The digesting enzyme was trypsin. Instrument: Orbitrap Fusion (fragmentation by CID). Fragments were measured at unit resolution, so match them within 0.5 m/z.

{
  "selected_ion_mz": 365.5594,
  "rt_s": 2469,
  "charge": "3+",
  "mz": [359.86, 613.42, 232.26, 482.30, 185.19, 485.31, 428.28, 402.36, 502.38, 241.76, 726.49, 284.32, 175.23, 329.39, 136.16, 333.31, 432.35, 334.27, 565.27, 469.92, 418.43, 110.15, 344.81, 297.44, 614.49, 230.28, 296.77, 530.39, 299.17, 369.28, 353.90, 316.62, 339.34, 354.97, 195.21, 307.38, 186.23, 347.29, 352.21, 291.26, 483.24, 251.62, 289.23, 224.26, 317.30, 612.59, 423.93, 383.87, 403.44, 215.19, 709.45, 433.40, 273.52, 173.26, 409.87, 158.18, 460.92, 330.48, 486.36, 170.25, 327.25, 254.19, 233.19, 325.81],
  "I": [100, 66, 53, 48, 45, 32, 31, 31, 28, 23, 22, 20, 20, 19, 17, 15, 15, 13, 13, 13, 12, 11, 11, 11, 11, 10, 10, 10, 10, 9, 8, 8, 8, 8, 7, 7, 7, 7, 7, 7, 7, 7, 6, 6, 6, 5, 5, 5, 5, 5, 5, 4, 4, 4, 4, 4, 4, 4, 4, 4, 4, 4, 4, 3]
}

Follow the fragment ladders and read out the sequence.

The precursor ion (m/z 365.5594, charge 3+) has a neutral mass of 1093.656 Da.

The y ladder begins at 19.018 (water plus a proton) and is read from the C-terminus:
y1 175.23: +156.21 = R
y2 232.26: +57.03 = G
y3 369.28: +137.02 = H
y4 482.30: +113.02 = L/I
From the final y ion to the full peptide (MH+): 612.36 = a stretch that the mass alone does not identify

b series, reading in from the N-terminus, initial value a proton (1.007):
b1 329.39: +328.38 = V with the terminal +229.16
b2 428.28: +98.89 = V
b3 485.31: +57.03 = G
b4 613.42: +128.11 = Q
b5 726.49: +113.07 = L/I
End of the b ladder to MH+ - H2O: 350.16 = a stretch that the mass alone does not identify

The matching peptide is (tmt)-VVGQLHGR; 1093.656 Da is its calculated mass. Telling L from I takes more than these masses.

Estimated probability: 0.99
Marked peaks:
359.86  parent-H2O^3
613.42  b4
232.26  y2
482.30  y4
185.19  y3^2
485.31  b3
428.28  b2
241.76  y4^2
726.49  b5
175.23  y1
329.39  b1
432.35  b6^2
110.15  immonium H
614.49  b4 M+1
369.28  y3
307.38  b4^2
352.21  y3-NH3
483.24  y4 M+1
383.87  y7^2
709.45  b5-NH3
460.92  b7^2
486.36  b3 M+1